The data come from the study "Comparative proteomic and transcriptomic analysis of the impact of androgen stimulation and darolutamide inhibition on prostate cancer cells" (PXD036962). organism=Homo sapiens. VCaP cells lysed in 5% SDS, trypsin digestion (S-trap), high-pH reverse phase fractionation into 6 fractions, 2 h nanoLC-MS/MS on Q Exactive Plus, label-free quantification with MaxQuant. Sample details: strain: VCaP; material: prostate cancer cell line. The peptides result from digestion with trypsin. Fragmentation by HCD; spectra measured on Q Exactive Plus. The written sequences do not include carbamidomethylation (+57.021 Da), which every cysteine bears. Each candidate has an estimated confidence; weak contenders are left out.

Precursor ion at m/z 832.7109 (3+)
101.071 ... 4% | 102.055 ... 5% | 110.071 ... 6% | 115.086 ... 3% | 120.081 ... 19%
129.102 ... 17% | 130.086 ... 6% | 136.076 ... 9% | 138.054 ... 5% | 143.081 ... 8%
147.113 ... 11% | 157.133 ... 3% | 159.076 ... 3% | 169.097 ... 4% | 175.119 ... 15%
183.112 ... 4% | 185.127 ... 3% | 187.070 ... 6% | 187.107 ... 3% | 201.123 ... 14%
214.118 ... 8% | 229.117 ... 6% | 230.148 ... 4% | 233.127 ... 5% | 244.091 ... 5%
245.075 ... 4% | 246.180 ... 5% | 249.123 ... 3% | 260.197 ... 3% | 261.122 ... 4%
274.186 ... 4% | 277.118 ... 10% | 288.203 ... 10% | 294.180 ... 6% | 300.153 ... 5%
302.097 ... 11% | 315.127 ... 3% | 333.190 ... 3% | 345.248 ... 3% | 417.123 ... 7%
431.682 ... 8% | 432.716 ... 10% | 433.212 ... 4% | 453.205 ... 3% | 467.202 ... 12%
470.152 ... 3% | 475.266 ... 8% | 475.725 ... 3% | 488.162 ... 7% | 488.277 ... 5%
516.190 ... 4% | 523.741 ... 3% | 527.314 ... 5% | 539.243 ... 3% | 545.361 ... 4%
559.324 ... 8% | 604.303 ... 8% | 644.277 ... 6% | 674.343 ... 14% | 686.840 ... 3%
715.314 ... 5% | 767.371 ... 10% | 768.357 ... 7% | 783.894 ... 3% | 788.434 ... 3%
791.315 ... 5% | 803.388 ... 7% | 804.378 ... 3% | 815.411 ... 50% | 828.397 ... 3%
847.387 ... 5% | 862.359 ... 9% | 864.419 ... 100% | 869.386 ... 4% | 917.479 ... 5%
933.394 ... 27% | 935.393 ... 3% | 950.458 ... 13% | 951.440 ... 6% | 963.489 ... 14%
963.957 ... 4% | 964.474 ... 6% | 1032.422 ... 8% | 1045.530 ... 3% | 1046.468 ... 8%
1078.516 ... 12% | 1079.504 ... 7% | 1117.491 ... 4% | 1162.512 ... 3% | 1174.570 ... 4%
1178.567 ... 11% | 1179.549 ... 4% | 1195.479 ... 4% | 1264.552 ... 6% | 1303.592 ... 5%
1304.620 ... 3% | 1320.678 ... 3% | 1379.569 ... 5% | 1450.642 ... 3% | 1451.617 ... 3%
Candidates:
1. AM(+15.99)AKDEEAALADGEDVPYENSVR | very strong, 99%
PTMs: oxidation on M2
Precursor error: -0.5 ppm
Intensity explained: 40%
Cleavages seen: 12 of 22
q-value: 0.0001
Measured neutral mass: 2495.111 Da
Matched peaks: [(864.419, "y(7)"), (933.394, "b(9)"), (175.119, "y(1)"), (963.489, "y(8)"), (467.202, "b(9)++"), (1078.516, "y(9)"), (302.097, "int. DGE"), (432.716, "y(7)++"), (767.371, "y(6)"), (136.076, "Y immonium"), (862.359, "b(8)"), (431.682, "b(8)++"), (475.266, "y(4)"), (1046.468, "b(10)"), (604.303, "y(5)"), (417.123, "int. DGED"), (644.277, "b(6)-H2O"), (791.315, "b(7)"), (102.055, "E immonium"), (300.153, "int. LAD"), (244.091, "int. ADG"), (847.387, "y(7)-NH3"), (274.186, "y(2)"), (1450.642, "y(13)"), (523.741, "b(10)++")]